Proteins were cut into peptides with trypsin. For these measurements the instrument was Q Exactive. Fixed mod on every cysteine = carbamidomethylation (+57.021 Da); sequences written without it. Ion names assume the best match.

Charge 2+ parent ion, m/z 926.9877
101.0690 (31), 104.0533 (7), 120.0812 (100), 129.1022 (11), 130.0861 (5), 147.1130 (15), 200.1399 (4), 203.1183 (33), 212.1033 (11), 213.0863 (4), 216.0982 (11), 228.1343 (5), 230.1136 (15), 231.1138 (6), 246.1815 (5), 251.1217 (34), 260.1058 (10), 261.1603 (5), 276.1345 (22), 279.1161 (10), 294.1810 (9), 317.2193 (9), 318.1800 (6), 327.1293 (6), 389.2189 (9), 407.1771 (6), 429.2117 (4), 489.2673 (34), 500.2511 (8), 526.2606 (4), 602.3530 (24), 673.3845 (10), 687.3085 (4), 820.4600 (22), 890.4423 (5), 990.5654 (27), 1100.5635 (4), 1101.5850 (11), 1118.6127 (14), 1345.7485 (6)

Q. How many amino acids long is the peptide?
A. It contains 17 residues.

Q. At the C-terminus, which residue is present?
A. Residue: lysine (K).

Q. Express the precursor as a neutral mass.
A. 1851.961 Da, which is the difference m/z − 1.00728 multiplied by 2.

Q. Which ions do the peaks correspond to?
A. 147.11 y1; 246.18 y2; 317.22 y3; 489.27 y5; 602.35 y6; 673.38 y7; 820.46 y8; 990.57 y10; 1118.61 y11; 1345.75 y13; 279.12 b2; 407.18 b3; 129.10 y1-18; 130.09 y1-17; 1101.59 y11-17; 251.12 a2; 200.14 NI-28 internal; 212.10 QT-18 internal; 216.10 TN internal; 228.13 NI internal; 230.11 QT internal; 260.11 MQ internal; 261.16 IF internal; 318.18 GIF internal; 389.22 GIFA internal; 104.05 Imm-M; 120.08 Imm-F

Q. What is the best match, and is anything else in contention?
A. FMQTNIQGIFAIGDAVK
ID confidence: 99%
Lower-ranked matches: none

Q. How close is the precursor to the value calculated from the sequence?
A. Since the calculated m/z is 926.9849, the error works out to +3.0 ppm.